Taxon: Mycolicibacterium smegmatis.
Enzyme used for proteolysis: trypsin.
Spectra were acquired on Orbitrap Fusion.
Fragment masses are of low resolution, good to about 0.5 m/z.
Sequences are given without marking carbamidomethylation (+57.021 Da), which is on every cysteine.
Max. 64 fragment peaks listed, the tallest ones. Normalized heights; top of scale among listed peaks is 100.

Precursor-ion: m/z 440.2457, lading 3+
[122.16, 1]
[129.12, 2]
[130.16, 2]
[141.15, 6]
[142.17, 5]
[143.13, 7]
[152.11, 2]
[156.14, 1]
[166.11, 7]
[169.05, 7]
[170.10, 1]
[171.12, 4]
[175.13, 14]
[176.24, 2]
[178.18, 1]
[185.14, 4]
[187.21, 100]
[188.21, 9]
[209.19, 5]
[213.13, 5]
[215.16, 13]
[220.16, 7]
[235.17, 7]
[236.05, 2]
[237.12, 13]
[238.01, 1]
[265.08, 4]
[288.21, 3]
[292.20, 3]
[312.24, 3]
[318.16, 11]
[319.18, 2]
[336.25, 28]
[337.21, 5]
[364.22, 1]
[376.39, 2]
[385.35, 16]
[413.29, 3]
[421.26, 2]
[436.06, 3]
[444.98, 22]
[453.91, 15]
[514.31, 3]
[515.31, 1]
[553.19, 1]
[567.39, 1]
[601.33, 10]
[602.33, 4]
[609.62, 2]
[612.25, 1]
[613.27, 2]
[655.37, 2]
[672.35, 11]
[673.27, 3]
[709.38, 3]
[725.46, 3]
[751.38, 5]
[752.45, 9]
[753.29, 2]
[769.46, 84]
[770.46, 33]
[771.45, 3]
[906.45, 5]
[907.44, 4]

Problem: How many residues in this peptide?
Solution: Length: 12 residues.

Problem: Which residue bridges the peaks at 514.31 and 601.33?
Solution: The two peaks differ by 87.02; this matches serine (S), residue mass 87.03.

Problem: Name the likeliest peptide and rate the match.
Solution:
1) TLVVHPASTTHR (prob. 99%)

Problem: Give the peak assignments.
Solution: 175.13 is y1, 312.24 is y2, 514.31 is y4, 601.33 is y5, 672.35 is y6, 769.46 is y7, 385.35 is y7++, 336.25 is y9+++, 215.16 is b2, 751.38 is y7-H2O, 752.45 is y7-NH3, 187.21 is a2, 444.98 is b9-H2O++ or y8-H2O++, 453.91 is y8++ or b9++, 602.33 is y5 M+1, 673.27 is y6 M+1, 753.29 is y7-NH3 M+1, 770.46 is y7 M+1

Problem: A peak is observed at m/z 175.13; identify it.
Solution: Peak at m/z 175.13, assigned y1: the last residue (R), charge 1+.

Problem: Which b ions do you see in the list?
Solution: b2.

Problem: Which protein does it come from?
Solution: O-acetylhomoserine/O-acetylserine sulfhydrylase (MSMEI_0232, I7FCS7), residues 375 to 386.

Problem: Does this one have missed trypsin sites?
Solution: None.